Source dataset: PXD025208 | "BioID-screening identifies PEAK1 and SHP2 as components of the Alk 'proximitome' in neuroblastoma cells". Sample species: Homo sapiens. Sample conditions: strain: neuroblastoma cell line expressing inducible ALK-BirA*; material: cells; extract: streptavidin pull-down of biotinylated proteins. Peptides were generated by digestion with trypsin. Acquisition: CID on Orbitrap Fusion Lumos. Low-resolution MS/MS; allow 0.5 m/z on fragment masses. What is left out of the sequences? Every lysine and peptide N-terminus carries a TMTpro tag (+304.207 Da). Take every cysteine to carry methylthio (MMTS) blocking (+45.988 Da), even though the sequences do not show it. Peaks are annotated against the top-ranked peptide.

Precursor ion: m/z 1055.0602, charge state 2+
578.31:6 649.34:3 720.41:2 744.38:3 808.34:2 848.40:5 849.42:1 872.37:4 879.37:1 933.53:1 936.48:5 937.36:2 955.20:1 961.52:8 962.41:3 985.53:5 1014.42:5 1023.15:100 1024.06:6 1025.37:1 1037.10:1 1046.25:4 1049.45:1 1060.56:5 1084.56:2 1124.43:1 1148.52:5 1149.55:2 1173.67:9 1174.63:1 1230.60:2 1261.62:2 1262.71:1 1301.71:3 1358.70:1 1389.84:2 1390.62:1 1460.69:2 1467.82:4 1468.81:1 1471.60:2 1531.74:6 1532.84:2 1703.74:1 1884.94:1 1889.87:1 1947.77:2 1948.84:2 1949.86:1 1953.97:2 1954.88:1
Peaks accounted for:
y7 808.34
y8 879.37
y9 936.48
y11 1148.52
y12 1261.62
y14 1460.69
y15 1531.74
b3 578.31
b4 649.34
b6 848.40
b7 961.52
b8 1060.56
b9 1173.67
b10 1230.60
b11 1301.71
b12 1358.70
p-H2O(2+) 1046.25
b6 isotope 849.42
y9 isotope 937.36
b7 isotope 962.41
y11 isotope 1149.55
b9 isotope 1174.63
y12 isotope 1262.71
y15 isotope 1532.84
Ranked matches:
* TGDAAQIVIGAGINM(+15.99)AMR: 55%
* TGDAAQIVIGAGINMAM(+15.99)R: 45%
The peaks do not settle the modification site.
Protein: Bifunctional ligase/repressor BirA (birA, P06709) | Position in protein: 195-212